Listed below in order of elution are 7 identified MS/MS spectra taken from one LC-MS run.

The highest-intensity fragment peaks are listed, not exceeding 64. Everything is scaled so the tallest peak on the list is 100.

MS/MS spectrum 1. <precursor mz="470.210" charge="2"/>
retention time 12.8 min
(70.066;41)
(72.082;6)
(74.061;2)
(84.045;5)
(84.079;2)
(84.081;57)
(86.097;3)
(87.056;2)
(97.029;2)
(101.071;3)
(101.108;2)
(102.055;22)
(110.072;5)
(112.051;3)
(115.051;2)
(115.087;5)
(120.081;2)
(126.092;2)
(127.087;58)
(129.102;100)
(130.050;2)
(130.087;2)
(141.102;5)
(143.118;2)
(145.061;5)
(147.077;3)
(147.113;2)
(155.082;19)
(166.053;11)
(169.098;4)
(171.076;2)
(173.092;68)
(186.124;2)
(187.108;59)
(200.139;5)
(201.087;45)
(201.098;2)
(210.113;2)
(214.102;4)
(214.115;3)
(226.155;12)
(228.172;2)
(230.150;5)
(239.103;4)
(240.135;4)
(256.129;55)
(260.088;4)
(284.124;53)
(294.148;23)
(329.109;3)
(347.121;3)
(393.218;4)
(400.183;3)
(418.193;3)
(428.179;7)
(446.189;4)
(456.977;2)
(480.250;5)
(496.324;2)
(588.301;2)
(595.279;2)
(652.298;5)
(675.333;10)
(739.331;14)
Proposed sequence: AESGDSVKM[+15.9949] (prob. 0.99)
Monoisotopic mass: 938.4015 Da | Intensity explained: 37% | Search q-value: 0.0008 | Protein's organism: Homo sapiens | Observed mass: 938.405 Da
What each peak is:
(70.066;41) unknown
(72.082;6) immonium V
(74.061;2) unknown
(84.045;5) immonium E-18
(84.079;2) unknown
(84.081;57) immonium K-17
(86.097;3) unknown
(87.056;2) unknown
(97.029;2) unknown
(101.071;3) unknown
(101.108;2) immonium K
(102.055;22) immonium E
(110.072;5) unknown
(112.051;3) unknown
(115.051;2) unknown
(115.087;5) unknown
(120.081;2) unknown
(126.092;2) unknown
(127.087;58) unknown
(129.102;100) unknown
(130.050;2) unknown
(130.087;2) unknown
(141.102;5) unknown
(143.118;2) unknown
(145.061;5) unknown
(147.077;3) unknown
(147.113;2) unknown
(155.082;19) unknown
(166.053;11) y1
(169.098;4) unknown
(171.076;2) unknown
(173.092;68) a2
(186.124;2) unknown
(187.108;59) unknown
(200.139;5) unknown
(201.087;45) b2
(201.098;2) unknown
(210.113;2) unknown
(214.102;4) unknown
(214.115;3) unknown
(226.155;12) unknown
(228.172;2) unknown
(230.150;5) y2-64
(239.103;4) unknown
(240.135;4) unknown
(256.129;55) unknown
(260.088;4) internal-SGD
(284.124;53) unknown
(294.148;23) y2
(329.109;3) unknown
(347.121;3) internal-SGDS
(393.218;4) y3
(400.183;3) unknown
(418.193;3) unknown
(428.179;7) unknown
(446.189;4) unknown
(456.977;2) unknown
(480.250;5) y4
(496.324;2) unknown
(588.301;2) y6-64
(595.279;2) y5
(652.298;5) y6
(675.333;10) y7-64
(739.331;14) y7

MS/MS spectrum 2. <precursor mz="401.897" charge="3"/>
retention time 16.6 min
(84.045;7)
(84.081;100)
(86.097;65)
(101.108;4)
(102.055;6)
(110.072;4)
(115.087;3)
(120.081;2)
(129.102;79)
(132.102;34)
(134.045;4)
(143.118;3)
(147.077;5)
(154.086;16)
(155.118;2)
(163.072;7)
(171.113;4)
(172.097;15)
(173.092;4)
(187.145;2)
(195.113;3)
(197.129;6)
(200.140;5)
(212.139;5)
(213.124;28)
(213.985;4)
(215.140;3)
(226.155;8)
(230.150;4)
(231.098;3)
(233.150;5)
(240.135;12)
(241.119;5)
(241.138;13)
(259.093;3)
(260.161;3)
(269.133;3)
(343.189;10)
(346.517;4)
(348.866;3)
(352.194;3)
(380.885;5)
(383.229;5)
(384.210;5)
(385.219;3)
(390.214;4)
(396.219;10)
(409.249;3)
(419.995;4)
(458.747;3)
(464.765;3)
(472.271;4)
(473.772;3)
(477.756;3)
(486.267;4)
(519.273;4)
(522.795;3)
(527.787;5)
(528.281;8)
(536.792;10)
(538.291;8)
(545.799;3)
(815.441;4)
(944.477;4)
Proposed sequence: KEEASKRAATL (prob. 0.99)
Monoisotopic mass: 1202.6619 Da | Intensity explained: 50% | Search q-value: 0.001 | Protein's organism: Homo sapiens | Observed mass: 1202.669 Da
What each peak is:
(84.045;7) immonium E-18
(84.081;100) immonium K-17
(86.097;65) immonium L/I
(101.108;4) a1
(102.055;6) immonium E
(110.072;4) unknown
(115.087;3) unknown
(120.081;2) unknown
(129.102;79) unknown
(132.102;34) y1
(134.045;4) unknown
(143.118;3) unknown
(147.077;5) unknown
(154.086;16) unknown
(155.118;2) unknown
(163.072;7) unknown
(171.113;4) unknown
(172.097;15) unknown
(173.092;4) unknown
(187.145;2) unknown
(195.113;3) unknown
(197.129;6) unknown
(200.140;5) unknown
(212.139;5) unknown
(213.124;28) unknown
(213.985;4) unknown
(215.140;3) y2-18
(226.155;8) unknown
(230.150;4) a2
(231.098;3) unknown
(233.150;5) y2
(240.135;12) b2-18
(241.119;5) b2-17
(241.138;13) unknown
(259.093;3) unknown
(260.161;3) unknown
(269.133;3) unknown
(343.189;10) unknown
(346.517;4) unknown
(348.866;3) unknown
(352.194;3) unknown
(380.885;5) unknown
(383.229;5) unknown
(384.210;5) unknown
(385.219;3) unknown
(390.214;4) unknown
(396.219;10) precursor-17^3+
(409.249;3) y8^2+
(419.995;4) unknown
(458.747;3) unknown
(464.765;3) y9-18^2+
(472.271;4) unknown
(473.772;3) y9^2+
(477.756;3) b9-17^2+
(486.267;4) b9^2+
(519.273;4) unknown
(522.795;3) unknown
(527.787;5) b10-18^2+
(528.281;8) b10-17^2+
(536.792;10) b10^2+
(538.291;8) y10^2+
(545.799;3) unknown
(815.441;4) unknown
(944.477;4) unknown

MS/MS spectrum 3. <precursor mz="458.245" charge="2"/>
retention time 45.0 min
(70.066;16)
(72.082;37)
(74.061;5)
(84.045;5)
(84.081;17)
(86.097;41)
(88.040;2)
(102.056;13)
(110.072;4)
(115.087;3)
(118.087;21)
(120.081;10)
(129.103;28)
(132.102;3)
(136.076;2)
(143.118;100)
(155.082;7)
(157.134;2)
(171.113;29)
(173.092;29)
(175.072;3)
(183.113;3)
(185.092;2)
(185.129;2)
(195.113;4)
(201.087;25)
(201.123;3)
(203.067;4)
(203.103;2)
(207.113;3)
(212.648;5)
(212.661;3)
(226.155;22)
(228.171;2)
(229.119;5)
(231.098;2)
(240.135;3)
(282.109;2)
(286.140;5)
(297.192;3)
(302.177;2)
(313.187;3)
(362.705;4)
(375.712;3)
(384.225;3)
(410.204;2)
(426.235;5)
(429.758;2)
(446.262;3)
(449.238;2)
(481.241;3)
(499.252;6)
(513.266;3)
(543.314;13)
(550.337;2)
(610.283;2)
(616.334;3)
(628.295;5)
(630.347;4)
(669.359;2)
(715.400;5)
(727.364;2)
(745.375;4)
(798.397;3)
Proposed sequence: GLDSPKAEV (prob. 0.99)
Monoisotopic mass: 914.4709 Da | Intensity explained: 75% | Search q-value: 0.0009 | Protein's organism: Homo sapiens | Observed mass: 914.475 Da
What each peak is:
(70.066;16) immonium P
(72.082;37) immonium V
(74.061;5) unknown
(84.045;5) immonium E-18
(84.081;17) immonium K-17
(86.097;41) immonium L/I
(88.040;2) immonium D
(102.056;13) immonium E
(110.072;4) unknown
(115.087;3) unknown
(118.087;21) y1
(120.081;10) unknown
(129.103;28) unknown
(132.102;3) unknown
(136.076;2) unknown
(143.118;100) a2
(155.082;7) unknown
(157.134;2) unknown
(171.113;29) b2
(173.092;29) internal-AE-28
(175.072;3) internal-DS-28
(183.113;3) unknown
(185.092;2) internal-SP
(185.129;2) unknown
(195.113;4) unknown
(201.087;25) internal-AE
(201.123;3) unknown
(203.067;4) internal-DS
(203.103;2) unknown
(207.113;3) unknown
(212.648;5) unknown
(212.661;3) unknown
(226.155;22) internal-PK
(228.171;2) unknown
(229.119;5) y2-18
(231.098;2) unknown
(240.135;3) unknown
(282.109;2) unknown
(286.140;5) b3
(297.192;3) internal-PKA
(302.177;2) unknown
(313.187;3) internal-SPK
(362.705;4) unknown
(375.712;3) unknown
(384.225;3) internal-SPKA
(410.204;2) unknown
(426.235;5) internal-PKAE
(429.758;2) unknown
(446.262;3) y4
(449.238;2) precursor-18^2+
(481.241;3) unknown
(499.252;6) unknown
(513.266;3) unknown
(543.314;13) y5
(550.337;2) unknown
(610.283;2) unknown
(616.334;3) unknown
(628.295;5) unknown
(630.347;4) y6
(669.359;2) b7
(715.400;5) unknown
(727.364;2) y7-18
(745.375;4) y7
(798.397;3) b8

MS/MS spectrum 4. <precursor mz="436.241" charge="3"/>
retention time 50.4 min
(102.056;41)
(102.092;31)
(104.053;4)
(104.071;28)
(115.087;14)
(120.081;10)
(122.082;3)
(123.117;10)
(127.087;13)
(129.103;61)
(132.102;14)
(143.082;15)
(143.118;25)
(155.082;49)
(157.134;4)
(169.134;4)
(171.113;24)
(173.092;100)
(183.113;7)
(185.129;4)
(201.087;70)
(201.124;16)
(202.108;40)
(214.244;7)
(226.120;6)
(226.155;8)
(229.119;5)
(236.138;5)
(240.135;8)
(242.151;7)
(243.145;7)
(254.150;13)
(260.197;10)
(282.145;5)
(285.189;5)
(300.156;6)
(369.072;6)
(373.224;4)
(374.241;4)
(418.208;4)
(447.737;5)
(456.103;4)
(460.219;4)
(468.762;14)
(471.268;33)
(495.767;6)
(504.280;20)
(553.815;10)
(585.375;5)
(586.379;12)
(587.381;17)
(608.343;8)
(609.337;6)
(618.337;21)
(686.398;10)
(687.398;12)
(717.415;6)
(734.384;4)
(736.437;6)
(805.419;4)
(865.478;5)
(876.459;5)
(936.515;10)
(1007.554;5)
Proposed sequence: AEVAAEKSFNKL (prob. 0.99)
Monoisotopic mass: 1305.6929 Da | Intensity explained: 41% | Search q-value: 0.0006 | Protein's organism: Homo sapiens | Observed mass: 1305.701 Da
What each peak is:
(102.056;41) immonium E
(102.092;31) unknown
(104.053;4) unknown
(104.071;28) unknown
(115.087;14) unknown
(120.081;10) immonium F
(122.082;3) unknown
(123.117;10) unknown
(127.087;13) unknown
(129.103;61) unknown
(132.102;14) y1
(143.082;15) unknown
(143.118;25) unknown
(155.082;49) unknown
(157.134;4) unknown
(169.134;4) unknown
(171.113;24) unknown
(173.092;100) a2
(183.113;7) unknown
(185.129;4) unknown
(201.087;70) b2
(201.124;16) unknown
(202.108;40) unknown
(214.244;7) unknown
(226.120;6) unknown
(226.155;8) unknown
(229.119;5) unknown
(236.138;5) unknown
(240.135;8) unknown
(242.151;7) internal-VAA
(243.145;7) unknown
(254.150;13) unknown
(260.197;10) y2
(282.145;5) b3-18
(285.189;5) unknown
(300.156;6) b3
(369.072;6) unknown
(373.224;4) unknown
(374.241;4) y3
(418.208;4) unknown
(447.737;5) unknown
(456.103;4) unknown
(460.219;4) unknown
(468.762;14) y8^2+
(471.268;33) unknown
(495.767;6) y9-17^2+
(504.280;20) y9^2+
(553.815;10) y10^2+
(585.375;5) unknown
(586.379;12) unknown
(587.381;17) unknown
(608.343;8) y5
(609.337;6) y11-18^2+
(618.337;21) y11^2+
(686.398;10) unknown
(687.398;12) unknown
(717.415;6) unknown
(734.384;4) unknown
(736.437;6) y6
(805.419;4) unknown
(865.478;5) y7
(876.459;5) unknown
(936.515;10) y8
(1007.554;5) y9

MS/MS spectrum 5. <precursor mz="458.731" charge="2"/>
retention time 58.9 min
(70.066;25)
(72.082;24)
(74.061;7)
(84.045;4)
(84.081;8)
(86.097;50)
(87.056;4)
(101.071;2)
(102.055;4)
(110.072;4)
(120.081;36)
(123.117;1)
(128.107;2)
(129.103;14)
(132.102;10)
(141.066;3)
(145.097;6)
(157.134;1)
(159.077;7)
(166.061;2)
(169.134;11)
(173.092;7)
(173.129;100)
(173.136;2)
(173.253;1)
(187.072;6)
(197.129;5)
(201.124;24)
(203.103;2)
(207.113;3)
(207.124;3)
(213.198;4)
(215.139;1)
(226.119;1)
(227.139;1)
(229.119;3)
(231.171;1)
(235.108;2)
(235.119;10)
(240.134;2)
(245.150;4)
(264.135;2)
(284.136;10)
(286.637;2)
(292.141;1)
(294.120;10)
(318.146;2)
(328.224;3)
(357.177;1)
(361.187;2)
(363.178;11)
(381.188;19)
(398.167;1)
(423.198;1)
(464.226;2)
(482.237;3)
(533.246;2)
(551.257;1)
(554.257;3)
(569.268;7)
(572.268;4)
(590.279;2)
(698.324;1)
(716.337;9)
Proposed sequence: SLFSTPHGA (prob. 0.99)
Monoisotopic mass: 915.4450 Da | Intensity explained: 65% | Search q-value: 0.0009 | Protein's organism: Homo sapiens | Observed mass: 915.447 Da
What each peak is:
(70.066;25) immonium P
(72.082;24) unknown
(74.061;7) immonium T
(84.045;4) unknown
(84.081;8) unknown
(86.097;50) immonium L/I
(87.056;4) unknown
(101.071;2) unknown
(102.055;4) unknown
(110.072;4) immonium H
(120.081;36) immonium F
(123.117;1) unknown
(128.107;2) unknown
(129.103;14) unknown
(132.102;10) unknown
(141.066;3) unknown
(145.097;6) unknown
(157.134;1) unknown
(159.077;7) unknown
(166.061;2) unknown
(169.134;11) unknown
(173.092;7) unknown
(173.129;100) a2
(173.136;2) unknown
(173.253;1) unknown
(187.072;6) unknown
(197.129;5) unknown
(201.124;24) b2
(203.103;2) unknown
(207.113;3) internal-FS-28
(207.124;3) internal-PH-28
(213.198;4) unknown
(215.139;1) unknown
(226.119;1) unknown
(227.139;1) unknown
(229.119;3) unknown
(231.171;1) unknown
(235.108;2) internal-FS
(235.119;10) internal-PH
(240.134;2) unknown
(245.150;4) unknown
(264.135;2) unknown
(284.136;10) y3
(286.637;2) unknown
(292.141;1) internal-PHG
(294.120;10) unknown
(318.146;2) unknown
(328.224;3) unknown
(357.177;1) unknown
(361.187;2) unknown
(363.178;11) y4-18
(381.188;19) y4
(398.167;1) unknown
(423.198;1) internal-STPH
(464.226;2) y5-18
(482.237;3) y5
(533.246;2) unknown
(551.257;1) y6-18
(554.257;3) unknown
(569.268;7) y6
(572.268;4) unknown
(590.279;2) unknown
(698.324;1) y7-18
(716.337;9) y7

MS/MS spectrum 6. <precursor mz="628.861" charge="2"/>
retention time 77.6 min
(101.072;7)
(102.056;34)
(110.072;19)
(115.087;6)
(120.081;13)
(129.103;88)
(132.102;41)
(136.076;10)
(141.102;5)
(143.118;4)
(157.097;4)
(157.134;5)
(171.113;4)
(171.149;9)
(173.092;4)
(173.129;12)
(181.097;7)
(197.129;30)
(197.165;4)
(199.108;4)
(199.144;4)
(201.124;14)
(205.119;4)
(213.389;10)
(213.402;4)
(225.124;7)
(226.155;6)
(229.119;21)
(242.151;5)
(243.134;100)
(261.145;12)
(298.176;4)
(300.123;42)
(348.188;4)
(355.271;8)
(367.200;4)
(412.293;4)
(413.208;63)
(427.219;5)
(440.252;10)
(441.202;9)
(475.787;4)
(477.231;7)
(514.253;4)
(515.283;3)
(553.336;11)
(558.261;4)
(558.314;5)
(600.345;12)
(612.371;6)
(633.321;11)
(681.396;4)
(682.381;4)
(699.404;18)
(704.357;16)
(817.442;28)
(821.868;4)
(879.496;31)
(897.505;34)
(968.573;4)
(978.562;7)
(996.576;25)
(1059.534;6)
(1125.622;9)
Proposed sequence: KLIQESPTVEL (prob. 0.99)
Monoisotopic mass: 1255.7024 Da | Intensity explained: 41% | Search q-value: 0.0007 | Protein's organism: Homo sapiens | Observed mass: 1255.707 Da
What each peak is:
(101.072;7) immonium Q
(102.056;34) immonium E
(110.072;19) unknown
(115.087;6) unknown
(120.081;13) unknown
(129.103;88) unknown
(132.102;41) y1
(136.076;10) unknown
(141.102;5) unknown
(143.118;4) unknown
(157.097;4) unknown
(157.134;5) unknown
(171.113;4) unknown
(171.149;9) unknown
(173.092;4) unknown
(173.129;12) unknown
(181.097;7) unknown
(197.129;30) unknown
(197.165;4) unknown
(199.108;4) unknown
(199.144;4) unknown
(201.124;14) unknown
(205.119;4) unknown
(213.389;10) unknown
(213.402;4) unknown
(225.124;7) unknown
(226.155;6) unknown
(229.119;21) unknown
(242.151;5) unknown
(243.134;100) y2-18
(261.145;12) y2
(298.176;4) b5-17^2+
(300.123;42) unknown
(348.188;4) unknown
(355.271;8) b3
(367.200;4) unknown
(412.293;4) unknown
(413.208;63) unknown
(427.219;5) internal-PTVE
(440.252;10) b8-18^2+
(441.202;9) unknown
(475.787;4) unknown
(477.231;7) unknown
(514.253;4) unknown
(515.283;3) unknown
(553.336;11) unknown
(558.261;4) unknown
(558.314;5) y5
(600.345;12) unknown
(612.371;6) b5
(633.321;11) unknown
(681.396;4) b6-18
(682.381;4) b6-17
(699.404;18) b6
(704.357;16) unknown
(817.442;28) unknown
(821.868;4) unknown
(879.496;31) b8-18
(897.505;34) b8
(968.573;4) a9
(978.562;7) b9-18
(996.576;25) b9
(1059.534;6) unknown
(1125.622;9) b10

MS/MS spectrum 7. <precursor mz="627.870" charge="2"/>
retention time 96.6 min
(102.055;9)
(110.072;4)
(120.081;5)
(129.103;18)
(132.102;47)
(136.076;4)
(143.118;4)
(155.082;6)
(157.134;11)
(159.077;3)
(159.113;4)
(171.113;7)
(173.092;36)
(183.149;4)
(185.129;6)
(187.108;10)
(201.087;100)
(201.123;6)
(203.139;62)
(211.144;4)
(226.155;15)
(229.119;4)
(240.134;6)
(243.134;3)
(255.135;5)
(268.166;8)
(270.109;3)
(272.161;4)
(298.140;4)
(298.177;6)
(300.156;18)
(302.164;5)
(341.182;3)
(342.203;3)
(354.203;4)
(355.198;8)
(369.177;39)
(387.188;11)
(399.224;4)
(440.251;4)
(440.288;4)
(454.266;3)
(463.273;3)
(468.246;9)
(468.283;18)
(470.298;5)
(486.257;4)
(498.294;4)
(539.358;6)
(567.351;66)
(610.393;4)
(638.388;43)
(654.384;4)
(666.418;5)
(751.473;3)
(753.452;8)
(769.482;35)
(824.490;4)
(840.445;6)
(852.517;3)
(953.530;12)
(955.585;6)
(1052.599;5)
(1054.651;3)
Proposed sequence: AEVSVPKELVAL (prob. 0.99)
Monoisotopic mass: 1253.7231 Da | Intensity explained: 80% | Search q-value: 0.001 | Protein's organism: Homo sapiens | Observed mass: 1253.725 Da
What each peak is:
(102.055;9) immonium E
(110.072;4) unknown
(120.081;5) unknown
(129.103;18) unknown
(132.102;47) y1
(136.076;4) unknown
(143.118;4) internal-VA-28
(155.082;6) unknown
(157.134;11) unknown
(159.077;3) unknown
(159.113;4) internal-VS-28
(171.113;7) internal-VA
(173.092;36) a2
(183.149;4) unknown
(185.129;6) y2-18
(187.108;10) internal-VS
(201.087;100) b2
(201.123;6) internal-EV-28
(203.139;62) y2
(211.144;4) unknown
(226.155;15) internal-PK
(229.119;4) internal-EV
(240.134;6) unknown
(243.134;3) internal-EL
(255.135;5) unknown
(268.166;8) unknown
(270.109;3) unknown
(272.161;4) a3
(298.140;4) unknown
(298.177;6) unknown
(300.156;18) b3
(302.164;5) unknown
(341.182;3) unknown
(342.203;3) internal-ELV
(354.203;4) unknown
(355.198;8) internal-PKE
(369.177;39) b4-18
(387.188;11) b4
(399.224;4) unknown
(440.251;4) unknown
(440.288;4) unknown
(454.266;3) internal-VPKE
(463.273;3) unknown
(468.246;9) b5-18
(468.283;18) internal-PKEL
(470.298;5) internal-KELV
(486.257;4) b5
(498.294;4) unknown
(539.358;6) unknown
(567.351;66) internal-PKELV
(610.393;4) unknown
(638.388;43) internal-PKELVA
(654.384;4) unknown
(666.418;5) unknown
(751.473;3) y7-18
(753.452;8) unknown
(769.482;35) y7
(824.490;4) unknown
(840.445;6) b8
(852.517;3) unknown
(953.530;12) b9
(955.585;6) y9
(1052.599;5) b10
(1054.651;3) y10

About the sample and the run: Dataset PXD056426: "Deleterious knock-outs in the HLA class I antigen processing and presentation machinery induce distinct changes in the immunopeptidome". Organism(s): Homo sapiens. HLA-I complexes immunoprecipitated with cross-linked W6/32 antibody from 10^8 cells, C18 desalting, iRT spike-in; Easy-nLC 1200 with 450 mm C18 column, 120 min gradient, Q Exactive HF-X, DDA Top20 and DIA. The sample: strain: HAP1; material: cultured cells; extract: HLA class I immunopeptides (W6/32 immunoprecipitation). Digestion: none; peptides measured without protease treatment. MS/MS fragmentation: HCD.